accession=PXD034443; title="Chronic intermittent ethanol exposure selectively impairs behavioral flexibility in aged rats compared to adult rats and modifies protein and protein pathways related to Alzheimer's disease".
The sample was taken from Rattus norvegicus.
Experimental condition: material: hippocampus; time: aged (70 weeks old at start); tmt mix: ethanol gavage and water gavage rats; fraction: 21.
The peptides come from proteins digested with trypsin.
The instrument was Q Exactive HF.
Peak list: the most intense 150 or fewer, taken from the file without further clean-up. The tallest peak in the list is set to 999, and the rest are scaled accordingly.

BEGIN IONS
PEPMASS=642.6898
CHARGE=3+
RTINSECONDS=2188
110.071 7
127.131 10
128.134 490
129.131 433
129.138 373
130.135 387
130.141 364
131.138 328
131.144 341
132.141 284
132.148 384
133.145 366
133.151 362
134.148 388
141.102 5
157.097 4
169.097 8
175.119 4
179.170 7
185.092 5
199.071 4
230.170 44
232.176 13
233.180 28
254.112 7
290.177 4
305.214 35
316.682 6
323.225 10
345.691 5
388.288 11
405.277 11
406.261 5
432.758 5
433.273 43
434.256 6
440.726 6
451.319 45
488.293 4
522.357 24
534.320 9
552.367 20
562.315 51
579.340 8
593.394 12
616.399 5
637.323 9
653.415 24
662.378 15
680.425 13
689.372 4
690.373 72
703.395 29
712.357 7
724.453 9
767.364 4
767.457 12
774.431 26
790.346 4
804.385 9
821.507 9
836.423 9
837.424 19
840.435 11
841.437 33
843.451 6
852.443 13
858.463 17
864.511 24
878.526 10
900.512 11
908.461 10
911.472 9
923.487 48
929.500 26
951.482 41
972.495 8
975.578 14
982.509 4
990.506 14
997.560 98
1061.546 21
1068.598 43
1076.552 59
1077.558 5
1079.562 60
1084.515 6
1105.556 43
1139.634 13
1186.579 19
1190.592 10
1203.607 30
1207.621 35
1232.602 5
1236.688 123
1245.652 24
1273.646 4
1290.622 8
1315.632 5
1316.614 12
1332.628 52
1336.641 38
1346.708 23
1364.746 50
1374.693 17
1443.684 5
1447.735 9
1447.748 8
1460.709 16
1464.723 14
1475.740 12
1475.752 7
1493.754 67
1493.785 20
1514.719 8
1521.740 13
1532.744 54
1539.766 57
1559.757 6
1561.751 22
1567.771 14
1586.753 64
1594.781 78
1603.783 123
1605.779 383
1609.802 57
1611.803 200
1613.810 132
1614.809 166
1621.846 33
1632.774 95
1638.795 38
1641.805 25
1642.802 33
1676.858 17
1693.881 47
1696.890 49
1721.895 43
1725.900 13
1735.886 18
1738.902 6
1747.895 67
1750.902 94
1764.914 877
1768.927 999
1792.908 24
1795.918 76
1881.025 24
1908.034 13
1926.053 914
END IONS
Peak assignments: -
Interpretation: no reliable match
Precursor neutral mass: 1925.048 Da